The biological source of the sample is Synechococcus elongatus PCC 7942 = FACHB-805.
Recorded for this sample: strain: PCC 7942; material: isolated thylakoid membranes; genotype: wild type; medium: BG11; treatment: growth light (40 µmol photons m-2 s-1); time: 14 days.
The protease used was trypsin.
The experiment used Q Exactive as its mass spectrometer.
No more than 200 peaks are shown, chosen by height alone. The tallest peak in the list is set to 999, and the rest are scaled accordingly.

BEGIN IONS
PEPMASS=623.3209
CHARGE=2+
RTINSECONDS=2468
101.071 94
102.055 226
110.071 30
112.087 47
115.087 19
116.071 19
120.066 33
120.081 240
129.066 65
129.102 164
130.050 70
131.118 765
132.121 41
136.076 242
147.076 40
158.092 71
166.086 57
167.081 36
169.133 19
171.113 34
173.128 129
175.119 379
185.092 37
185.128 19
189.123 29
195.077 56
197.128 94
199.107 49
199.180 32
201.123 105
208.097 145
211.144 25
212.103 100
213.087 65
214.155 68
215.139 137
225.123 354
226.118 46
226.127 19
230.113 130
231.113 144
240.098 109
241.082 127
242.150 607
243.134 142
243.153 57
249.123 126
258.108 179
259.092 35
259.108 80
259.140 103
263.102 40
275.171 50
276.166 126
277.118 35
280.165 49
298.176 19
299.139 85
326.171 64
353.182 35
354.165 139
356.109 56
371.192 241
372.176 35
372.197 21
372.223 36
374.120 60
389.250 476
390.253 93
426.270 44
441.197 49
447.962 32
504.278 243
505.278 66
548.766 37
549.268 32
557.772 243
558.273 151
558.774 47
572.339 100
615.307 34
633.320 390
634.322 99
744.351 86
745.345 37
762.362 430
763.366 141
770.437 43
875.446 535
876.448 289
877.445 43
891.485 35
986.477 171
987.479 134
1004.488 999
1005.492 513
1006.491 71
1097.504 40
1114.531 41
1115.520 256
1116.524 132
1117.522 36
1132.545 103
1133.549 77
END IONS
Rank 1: IQELEEDLTR (99%)
Molecular formula: C52H88N14O21 | Monoisotopic mass: 1244.6248 Da | Error: +1.9 ppm | Explained intensity: 71% | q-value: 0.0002 | Source protein: Lipopolysaccharide assembly protein A domain-containing protein (Synpcc7942_1975, Q31LR4) | Protein's organism: Synechococcus elongatus | Observed mass: 1244.627 Da | Residues the ladder does not order: none
Labelled peaks: 101.071 imm(Q), 102.055 imm(E), 112.087 imm(R-NH3), 158.092 y_1-NH3, 175.119 y_1, 197.128 int LT-H2O, 214.155 a_2, 215.139 int LT, 225.123 b_2-NH3, 226.127 b_2-NH3 iso1, 230.113 int QE-CO, 240.098 int QE-H2O, 241.082 int EE-H2O, 242.150 b_2, 243.134 int EL, 243.153 b_2 iso1, 258.108 int QE, 259.092 int EE, 259.140 y_2-NH3, 276.166 y_2, 353.182 b_3-H2O, 354.165 b_3-NH3, 356.109 int EED-H2O, 371.192 b_3, 372.176 int ELE, 372.197 b_3 iso1, 372.223 y_3-NH3, 374.120 int EED, 389.250 y_3, 390.253 y_3 iso1, 504.278 y_4, 505.278 y_4 iso1, 557.772 y_9-H2O++, 558.273 y_9-H2O++ iso1, 558.774 y_9-H2O++ iso2, 615.307 y_5-H2O, 633.320 y_5, 634.322 y_5 iso1, 744.351 y_6-H2O, 762.362 y_6, 763.366 y_6 iso1, 875.446 y_7, 876.448 y_7 iso1, 877.445 y_7 iso2, 986.477 y_8-H2O, 987.479 y_8-H2O iso1, 1004.488 y_8, 1005.492 y_8 iso1, 1006.491 y_8 iso2, 1114.531 y_9-H2O, 1115.520 y_9-NH3, 1116.524 y_9-NH3 iso1, 1117.522 y_9-NH3 iso2, 1132.545 y_9, 1133.549 y_9 iso1